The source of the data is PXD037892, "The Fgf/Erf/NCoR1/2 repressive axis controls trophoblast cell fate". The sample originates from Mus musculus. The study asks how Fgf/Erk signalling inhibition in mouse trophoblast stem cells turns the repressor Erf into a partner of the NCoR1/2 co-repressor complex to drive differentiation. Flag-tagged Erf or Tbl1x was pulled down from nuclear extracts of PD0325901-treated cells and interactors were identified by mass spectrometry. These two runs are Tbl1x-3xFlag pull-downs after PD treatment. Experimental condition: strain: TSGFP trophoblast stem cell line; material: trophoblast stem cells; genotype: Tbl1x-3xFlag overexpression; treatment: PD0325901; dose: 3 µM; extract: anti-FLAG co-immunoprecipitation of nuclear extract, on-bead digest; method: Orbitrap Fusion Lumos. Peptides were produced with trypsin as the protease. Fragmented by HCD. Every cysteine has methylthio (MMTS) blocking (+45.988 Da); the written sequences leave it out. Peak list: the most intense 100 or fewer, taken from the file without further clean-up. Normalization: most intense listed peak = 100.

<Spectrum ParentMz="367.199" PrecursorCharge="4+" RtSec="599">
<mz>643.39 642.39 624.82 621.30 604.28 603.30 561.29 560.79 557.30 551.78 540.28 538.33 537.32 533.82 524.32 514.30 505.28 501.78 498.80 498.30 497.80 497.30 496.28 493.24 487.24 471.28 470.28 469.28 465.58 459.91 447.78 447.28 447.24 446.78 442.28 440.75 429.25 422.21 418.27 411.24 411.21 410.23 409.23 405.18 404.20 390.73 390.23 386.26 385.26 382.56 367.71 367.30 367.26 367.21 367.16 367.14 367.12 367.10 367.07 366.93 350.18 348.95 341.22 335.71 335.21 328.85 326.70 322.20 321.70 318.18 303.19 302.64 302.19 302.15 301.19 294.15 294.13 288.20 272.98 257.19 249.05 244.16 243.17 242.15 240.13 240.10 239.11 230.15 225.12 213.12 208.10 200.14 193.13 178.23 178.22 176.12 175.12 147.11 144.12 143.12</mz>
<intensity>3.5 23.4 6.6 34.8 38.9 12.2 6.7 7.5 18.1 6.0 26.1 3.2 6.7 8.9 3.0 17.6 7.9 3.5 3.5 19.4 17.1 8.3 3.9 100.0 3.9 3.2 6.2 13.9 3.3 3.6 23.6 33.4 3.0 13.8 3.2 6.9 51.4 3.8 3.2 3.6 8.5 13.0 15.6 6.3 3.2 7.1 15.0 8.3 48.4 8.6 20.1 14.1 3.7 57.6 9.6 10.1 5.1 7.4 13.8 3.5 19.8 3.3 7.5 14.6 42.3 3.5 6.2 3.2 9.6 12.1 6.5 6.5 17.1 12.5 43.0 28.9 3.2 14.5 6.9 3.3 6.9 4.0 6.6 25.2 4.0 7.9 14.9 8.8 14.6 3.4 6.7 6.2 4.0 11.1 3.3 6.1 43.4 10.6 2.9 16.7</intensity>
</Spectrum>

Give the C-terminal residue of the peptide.
Arginine, written R.

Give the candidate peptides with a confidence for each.
AKEQETHKEPIR, confident

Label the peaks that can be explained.
m/z 175.12: y1
m/z 176.12: y1 13C
m/z 193.13: y3^2
m/z 200.14: b2
m/z 288.20: y2
m/z 301.19: a3
m/z 302.19: a3 13C
m/z 303.19: a3 13C2
m/z 321.70: y5^2
m/z 322.20: y5^2 13C
m/z 367.21: int THK
m/z 385.26: y3
m/z 386.26: y3 13C
m/z 390.23: y6^2
m/z 390.73: y6^2 13C
m/z 440.75: y7^2
m/z 465.58: y11^3
m/z 496.28: y4-H2O
m/z 505.28: y8^2
m/z 514.30: y4
m/z 560.79: y9-NH3^2
m/z 561.29: y9-NH3^2 13C
m/z 624.82: y10-H2O^2
m/z 642.39: y5
m/z 643.39: y5 13C